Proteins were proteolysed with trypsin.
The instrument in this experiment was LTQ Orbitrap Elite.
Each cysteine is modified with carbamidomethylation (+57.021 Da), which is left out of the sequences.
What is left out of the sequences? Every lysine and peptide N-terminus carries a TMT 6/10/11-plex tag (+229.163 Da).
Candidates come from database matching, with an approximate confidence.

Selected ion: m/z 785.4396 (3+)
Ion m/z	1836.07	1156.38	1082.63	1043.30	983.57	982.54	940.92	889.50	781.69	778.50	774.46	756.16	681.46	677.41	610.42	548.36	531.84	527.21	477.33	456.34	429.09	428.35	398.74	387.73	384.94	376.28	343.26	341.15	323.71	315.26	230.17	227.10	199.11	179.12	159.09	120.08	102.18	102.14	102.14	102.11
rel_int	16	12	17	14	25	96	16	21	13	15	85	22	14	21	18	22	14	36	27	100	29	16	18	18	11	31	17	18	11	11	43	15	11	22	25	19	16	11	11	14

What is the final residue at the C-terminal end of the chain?
It is lysine (K).

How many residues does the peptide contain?
It contains 18 residues.

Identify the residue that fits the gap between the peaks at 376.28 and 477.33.
The gap amounts to 101.05; the matching residue is threonine (T) at residue mass 101.05.

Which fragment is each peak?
{"376.28": "y1", "477.33": "y2", "548.36": "y3", "677.41": "y4", "774.46": "y5", "387.73": "y5++", "889.50": "y6", "343.26": "b1", "456.34": "b2", "610.42": "b4", "681.46": "b5", "982.54": "b8", "315.26": "a1", "428.35": "a2", "199.11": "int PE-CO", "227.10": "int PE", "341.15": "int PGAD", "527.21": "int PGADAD", "159.09": "immonium W", "230.17": "cleaved tag"}

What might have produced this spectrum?
IIPGADADVVVWDPEATK
Reliability: 99%

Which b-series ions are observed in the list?
b1, b2, b4, b5 and b8.

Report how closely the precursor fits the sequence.
m/z (calc) = 785.4384; error = +1.5 ppm.

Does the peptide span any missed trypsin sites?
No, none.